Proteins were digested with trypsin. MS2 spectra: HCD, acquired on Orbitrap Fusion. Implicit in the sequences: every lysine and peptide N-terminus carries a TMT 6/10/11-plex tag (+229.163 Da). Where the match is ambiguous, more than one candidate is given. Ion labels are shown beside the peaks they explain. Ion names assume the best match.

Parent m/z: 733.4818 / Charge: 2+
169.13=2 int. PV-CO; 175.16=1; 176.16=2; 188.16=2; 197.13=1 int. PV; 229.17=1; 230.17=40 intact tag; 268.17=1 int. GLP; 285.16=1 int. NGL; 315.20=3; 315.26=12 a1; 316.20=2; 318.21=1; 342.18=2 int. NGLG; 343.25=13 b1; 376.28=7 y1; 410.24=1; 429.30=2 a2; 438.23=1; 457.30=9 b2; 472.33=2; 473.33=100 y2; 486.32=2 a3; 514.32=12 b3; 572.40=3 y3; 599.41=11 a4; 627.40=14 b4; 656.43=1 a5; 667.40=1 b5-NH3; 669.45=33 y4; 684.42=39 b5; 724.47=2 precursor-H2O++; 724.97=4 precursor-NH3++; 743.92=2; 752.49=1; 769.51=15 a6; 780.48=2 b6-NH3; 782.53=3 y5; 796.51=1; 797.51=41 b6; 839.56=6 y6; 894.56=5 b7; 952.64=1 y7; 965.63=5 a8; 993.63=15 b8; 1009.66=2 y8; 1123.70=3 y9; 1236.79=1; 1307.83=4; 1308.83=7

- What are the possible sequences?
  INGLGLPVPK
ID confidence: 0.99

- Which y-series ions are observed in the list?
  y1, y2, y3, y4, y5, y6, y7, y8 and y9.

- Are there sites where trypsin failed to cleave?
  Count: 0.

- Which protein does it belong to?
  DnaJ protein homolog 1 (DnaJ-1, Q24133), residues 291 to 300.

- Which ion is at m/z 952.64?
  That peak, m/z 952.64, is y7: the last 7 residues (LGLPVPK), charge 1+.